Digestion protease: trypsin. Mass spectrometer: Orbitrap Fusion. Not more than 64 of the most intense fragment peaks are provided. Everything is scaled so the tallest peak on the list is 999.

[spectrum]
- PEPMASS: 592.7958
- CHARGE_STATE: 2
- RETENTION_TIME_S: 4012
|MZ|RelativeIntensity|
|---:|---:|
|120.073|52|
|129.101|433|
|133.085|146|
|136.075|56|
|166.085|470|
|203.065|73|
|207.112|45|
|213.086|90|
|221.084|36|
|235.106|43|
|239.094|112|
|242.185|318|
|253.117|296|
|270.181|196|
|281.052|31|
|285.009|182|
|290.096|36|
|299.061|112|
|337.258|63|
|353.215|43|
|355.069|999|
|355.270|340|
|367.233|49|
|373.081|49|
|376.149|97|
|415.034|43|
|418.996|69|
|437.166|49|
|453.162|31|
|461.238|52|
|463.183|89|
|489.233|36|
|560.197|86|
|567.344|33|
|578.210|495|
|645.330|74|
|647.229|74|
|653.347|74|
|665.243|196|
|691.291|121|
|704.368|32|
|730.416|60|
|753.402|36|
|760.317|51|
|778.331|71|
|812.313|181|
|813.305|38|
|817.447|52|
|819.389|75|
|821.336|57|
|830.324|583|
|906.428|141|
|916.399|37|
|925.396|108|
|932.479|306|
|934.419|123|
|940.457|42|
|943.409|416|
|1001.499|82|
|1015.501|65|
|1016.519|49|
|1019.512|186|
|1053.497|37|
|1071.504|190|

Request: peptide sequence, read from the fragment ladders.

Charge 2+ and m/z 592.7958 put the neutral mass of the precursor at 1183.577 Da.

Reading the y ions from the C-terminus, with water plus a proton (19.018) as the start:
y1 166.085: +147.067 = F
y2 253.117: +87.032 = S
y(n) 830.324: +577.207 = a stretch of undetermined residues
y(n) 943.409: +113.085 = L/I
y(n) 1071.504: +128.095 = K
Final y -> MH+: 113.08 = L/I

b series | from N-terminus | start H+ (1.007):
b2 242.185: +241.178 = maybe K + L/I; order not shown
b3 355.270: +113.085 = L/I
b5 567.344: +212.074 = maybe D + P; order not shown
b6 730.416: +163.072 = Y
b7 817.447: +87.031 = S
b8 932.479: +115.032 = D
b9 1019.512: +87.033 = S
What remains between the final b ion and the whole peptide (MH+, less water)? 147.06 = F

These singly charged ions give only part of the sequence: LKL[212.074 Da]YSDSF. Leu and Ile weigh the same, so both are written L.

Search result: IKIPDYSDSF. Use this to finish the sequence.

212.074 Da is PD, whose residues add up to 212.080.
Peptide mass: 1183.576 Da (calculated).

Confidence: high, 99%
Ion assignments: [(830.324, "y7"), (578.210, "int. PDYSD"), (166.085, "y1"), (943.409, "y8"), (355.270, "b3"), (242.185, "b2"), (932.479, "b8"), (253.117, "y2"), (665.243, "int. PDYSDS"), (1071.504, "y9"), (1019.512, "b9"), (812.313, "y7-H2O"), (925.396, "y8-H2O"), (376.149, "int. PDY"), (213.086, "int. PD"), (463.183, "int. PDYS"), (1001.499, "b9-H2O"), (203.065, "int. SD"), (337.258, "b3-H2O"), (730.416, "b6"), (136.075, "imm. Y"), (817.447, "b7"), (437.166, "y4-H2O"), (235.106, "y2-H2O"), (1053.497, "y9-H2O"), (290.096, "int. SDS"), (489.233, "int. IPDY"), (567.344, "b5"), (453.162, "int. YSDS")]